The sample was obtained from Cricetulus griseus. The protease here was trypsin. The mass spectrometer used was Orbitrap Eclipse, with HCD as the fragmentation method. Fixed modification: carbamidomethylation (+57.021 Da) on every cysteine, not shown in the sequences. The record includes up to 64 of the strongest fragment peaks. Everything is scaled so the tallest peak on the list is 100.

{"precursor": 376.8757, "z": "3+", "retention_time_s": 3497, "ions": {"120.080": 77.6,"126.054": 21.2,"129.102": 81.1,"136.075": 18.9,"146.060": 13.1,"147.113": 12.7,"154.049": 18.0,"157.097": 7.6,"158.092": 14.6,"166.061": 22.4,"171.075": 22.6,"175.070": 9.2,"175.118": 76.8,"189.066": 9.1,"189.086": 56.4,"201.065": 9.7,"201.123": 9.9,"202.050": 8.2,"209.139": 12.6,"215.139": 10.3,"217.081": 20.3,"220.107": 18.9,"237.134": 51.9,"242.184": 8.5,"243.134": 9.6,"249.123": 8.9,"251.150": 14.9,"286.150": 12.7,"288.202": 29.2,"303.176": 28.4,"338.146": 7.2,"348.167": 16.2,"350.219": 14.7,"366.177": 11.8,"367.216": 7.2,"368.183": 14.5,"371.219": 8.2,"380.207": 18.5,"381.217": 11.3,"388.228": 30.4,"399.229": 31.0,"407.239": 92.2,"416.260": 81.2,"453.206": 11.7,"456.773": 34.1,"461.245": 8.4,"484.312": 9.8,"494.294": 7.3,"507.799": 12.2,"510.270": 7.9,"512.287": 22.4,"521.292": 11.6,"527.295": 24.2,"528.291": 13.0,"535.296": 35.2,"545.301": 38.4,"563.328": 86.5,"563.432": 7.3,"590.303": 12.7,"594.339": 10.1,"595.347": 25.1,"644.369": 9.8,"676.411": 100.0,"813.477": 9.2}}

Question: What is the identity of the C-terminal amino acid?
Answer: Arginine, R.

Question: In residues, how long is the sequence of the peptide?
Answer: 9 residues.

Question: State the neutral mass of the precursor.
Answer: It comes to 1127.605 Da, via (m/z − 1.00728) × 3.

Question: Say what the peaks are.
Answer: imm F 120.080 | y(1)-NH3 158.092 | y(1) 175.118 | a(2) 189.086 | VH-CO internal 209.139 | b(2) 217.081 | VH internal 237.134 | HL internal 251.150 | y(2)-NH3 286.150 | y(2) 303.176 | EVH-H2O internal 348.167 | VHL internal 350.219 | EVH internal 366.177 | y(3)-NH3 399.229 | y(6) 2+ 407.239 | y(3) 416.260 | b(4) 453.206 | y(7) 2+ 456.773 | y(8)-H2O 2+ 512.287 | y(8) 2+ 521.292 | y(4) 563.328 | y(5) 676.411 | y(6) 813.477

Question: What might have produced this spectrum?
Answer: SEVHLFLQR [99%]